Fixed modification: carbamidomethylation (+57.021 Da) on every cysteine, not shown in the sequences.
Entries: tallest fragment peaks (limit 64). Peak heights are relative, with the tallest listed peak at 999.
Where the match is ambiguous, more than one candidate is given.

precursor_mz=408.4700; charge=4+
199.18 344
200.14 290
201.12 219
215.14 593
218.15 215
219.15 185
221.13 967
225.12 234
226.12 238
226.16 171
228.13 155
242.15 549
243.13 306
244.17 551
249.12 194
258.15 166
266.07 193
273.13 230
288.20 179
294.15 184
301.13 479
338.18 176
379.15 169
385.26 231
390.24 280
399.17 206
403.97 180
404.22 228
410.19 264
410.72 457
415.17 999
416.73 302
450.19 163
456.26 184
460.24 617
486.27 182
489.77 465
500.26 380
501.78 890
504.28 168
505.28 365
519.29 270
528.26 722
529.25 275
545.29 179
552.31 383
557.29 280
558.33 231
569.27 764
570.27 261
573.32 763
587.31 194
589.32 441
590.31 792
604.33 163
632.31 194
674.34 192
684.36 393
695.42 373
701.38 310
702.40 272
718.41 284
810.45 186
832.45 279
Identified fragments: y2 218.15, y4 390.24, y6 590.31, y7 718.41, y8 832.45, y8^2+ 416.73, y10^2+ 501.78, y11^2+ 552.31, b2 301.13, b4 415.17, b5 528.26, y2-H2O 200.14, y2-NH3 201.12, y7-NH3 701.38, a2 273.13, a5 500.26, precursor-H2O^4+ 403.97, GGL internal 228.13, precursor-H2O^4+ isotope 404.22
Likeliest peptide: HYGGLTGLNKAETAAK
Confidence: very high
Molecular formula: C71H115N21O23 | Bond coverage: 9 of 15 | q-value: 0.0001

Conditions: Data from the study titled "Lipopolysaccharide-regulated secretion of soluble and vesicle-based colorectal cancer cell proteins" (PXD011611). Sample organism: Homo sapiens. Conditions of this sample: health: colorectal cancer. Protease for the digest: trypsin. MS2 spectra: HCD, acquired on Q Exactive.